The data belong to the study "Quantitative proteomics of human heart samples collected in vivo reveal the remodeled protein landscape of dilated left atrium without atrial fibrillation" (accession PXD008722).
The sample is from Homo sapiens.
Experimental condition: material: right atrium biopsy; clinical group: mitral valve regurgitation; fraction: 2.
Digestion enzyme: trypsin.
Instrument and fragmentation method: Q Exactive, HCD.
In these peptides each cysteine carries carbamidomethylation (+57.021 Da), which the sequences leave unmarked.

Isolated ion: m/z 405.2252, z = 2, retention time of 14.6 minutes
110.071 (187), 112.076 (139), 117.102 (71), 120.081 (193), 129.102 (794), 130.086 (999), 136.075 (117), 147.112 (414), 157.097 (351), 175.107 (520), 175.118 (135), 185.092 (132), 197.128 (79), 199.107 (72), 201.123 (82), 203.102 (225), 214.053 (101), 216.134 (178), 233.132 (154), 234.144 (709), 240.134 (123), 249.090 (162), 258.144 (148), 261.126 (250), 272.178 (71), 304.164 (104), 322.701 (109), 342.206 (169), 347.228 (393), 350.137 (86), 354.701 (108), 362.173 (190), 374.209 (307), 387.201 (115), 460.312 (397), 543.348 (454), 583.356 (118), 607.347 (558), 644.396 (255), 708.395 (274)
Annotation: 147.112 y1 +K | 234.144 y2 +S | 347.228 y3 +L | 460.312 y4 +L | 607.347 y5 +M[+15.9949] | 708.395 y6 +T | 354.701 y6²⁺ | 203.102 b2 +TT | 350.137 b3 +M[+15.9949] | 129.102 y1-H2O | 130.086 y1-NH3 | 216.134 y2-H2O | 543.348 y5-CH4SO | 644.396 y6-CH4SO | 322.701 y6-CH4SO²⁺ | 185.092 b2-H2O | 175.107 a2 | 201.123 internal-LS | 233.132 internal-M[+15.9949]L-CO | 249.090 internal-TM[+15.9949] | 261.126 internal-M[+15.9949]L | 362.173 internal-TM[+15.9949]L | 374.209 internal-M[+15.9949]LL
Proposed sequence: TTM[+15.9949]LLSK (firm, 99%)
Mods: oxidation on M3; Formula: C34H64N8O12S; Bond coverage: 6 of 6; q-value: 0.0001; From protein: Dynactin subunit 3 (DCTN3, O75935); Neutral mass: 808.436 Da